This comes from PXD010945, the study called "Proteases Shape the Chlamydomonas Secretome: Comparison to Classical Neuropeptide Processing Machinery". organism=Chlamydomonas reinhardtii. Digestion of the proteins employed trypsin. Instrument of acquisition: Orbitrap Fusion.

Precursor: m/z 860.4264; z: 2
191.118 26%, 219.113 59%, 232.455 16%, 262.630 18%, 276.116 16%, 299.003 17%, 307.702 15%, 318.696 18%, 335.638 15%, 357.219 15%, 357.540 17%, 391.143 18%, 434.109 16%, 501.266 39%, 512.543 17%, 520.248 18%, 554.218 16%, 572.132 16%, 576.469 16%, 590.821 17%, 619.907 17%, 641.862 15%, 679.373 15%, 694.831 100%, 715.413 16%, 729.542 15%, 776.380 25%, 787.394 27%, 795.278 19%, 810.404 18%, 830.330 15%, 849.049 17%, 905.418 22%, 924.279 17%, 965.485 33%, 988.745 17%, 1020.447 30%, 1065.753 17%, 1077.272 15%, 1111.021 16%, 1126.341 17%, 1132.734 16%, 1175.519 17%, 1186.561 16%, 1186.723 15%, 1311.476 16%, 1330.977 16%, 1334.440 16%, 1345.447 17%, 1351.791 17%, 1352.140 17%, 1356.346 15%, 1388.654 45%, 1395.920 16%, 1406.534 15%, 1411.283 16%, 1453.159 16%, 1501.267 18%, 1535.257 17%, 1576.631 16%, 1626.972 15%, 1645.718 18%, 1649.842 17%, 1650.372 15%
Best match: FAIPATVDESSTPEQK - 90%
Modifications: none; Chemical formula: C75H118N18O28; Calculated mass: 1718.8363 Da; Precursor error: +1.1 ppm; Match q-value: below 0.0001; From protein: USP domain-containing protein (CHLRE_12g508250v5, A0A2K3D2Q9); Organism: Chlamydomonas reinhardtii
Fragment matches:
- a2, 191.118
- b2, 219.113
- y4, 501.266
- y13²⁺, 694.831
- y7, 776.380
- y8, 905.418
- y9, 1020.447
- y13, 1388.654